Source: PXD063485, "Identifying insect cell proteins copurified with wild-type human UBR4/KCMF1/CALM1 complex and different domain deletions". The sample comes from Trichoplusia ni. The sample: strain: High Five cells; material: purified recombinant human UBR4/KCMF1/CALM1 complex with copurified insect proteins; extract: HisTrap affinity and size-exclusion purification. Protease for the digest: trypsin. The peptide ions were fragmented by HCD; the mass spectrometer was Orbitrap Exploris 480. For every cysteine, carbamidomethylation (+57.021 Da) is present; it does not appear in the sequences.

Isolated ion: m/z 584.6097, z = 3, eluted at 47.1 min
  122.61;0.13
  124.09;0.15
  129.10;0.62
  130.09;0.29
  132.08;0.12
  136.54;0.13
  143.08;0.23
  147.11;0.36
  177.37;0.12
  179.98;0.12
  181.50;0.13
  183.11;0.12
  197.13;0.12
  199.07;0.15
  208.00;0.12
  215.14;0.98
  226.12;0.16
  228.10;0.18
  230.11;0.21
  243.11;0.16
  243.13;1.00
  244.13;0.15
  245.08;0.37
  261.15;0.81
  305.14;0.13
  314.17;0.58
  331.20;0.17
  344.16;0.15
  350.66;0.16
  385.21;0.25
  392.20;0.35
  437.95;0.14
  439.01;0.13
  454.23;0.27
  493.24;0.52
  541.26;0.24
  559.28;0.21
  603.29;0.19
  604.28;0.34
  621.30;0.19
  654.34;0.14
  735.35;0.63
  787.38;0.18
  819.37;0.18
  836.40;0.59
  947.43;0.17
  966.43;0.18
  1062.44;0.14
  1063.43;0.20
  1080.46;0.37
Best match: LEAASSLDETNQTMNK
Assignment confidence: high
Runners-up: none found
Mods: none
Chemical formula: C70H118N20O30S
Calculated monoisotopic mass: 1750.8043 Da
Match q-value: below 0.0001
Taxon: Trichoplusia ni
Peak assignments:
147.11 → y1
261.15 → y2
392.20 → y3
493.24 → y4
621.30 → y5
735.35 → y6
836.40 → y7
1080.46 → y9
243.13 → b2
314.17 → b3
385.21 → b4
559.28 → b6
787.38 → b8
129.10 → y1-H2O
130.09 → y1-NH3
244.13 → y2-NH3
603.29 → y5-H2O
604.28 → y5-NH3
819.37 → y7-NH3
947.43 → y8-H2O
1062.44 → y9-H2O
1063.43 → y9-NH3
454.23 → b5-H2O
541.26 → b6-H2O
654.34 → b7-H2O
215.14 → a2
143.08 → internal AA
230.11 → internal QT
243.11 → internal NQ
245.08 → internal DE
344.16 → internal TNQ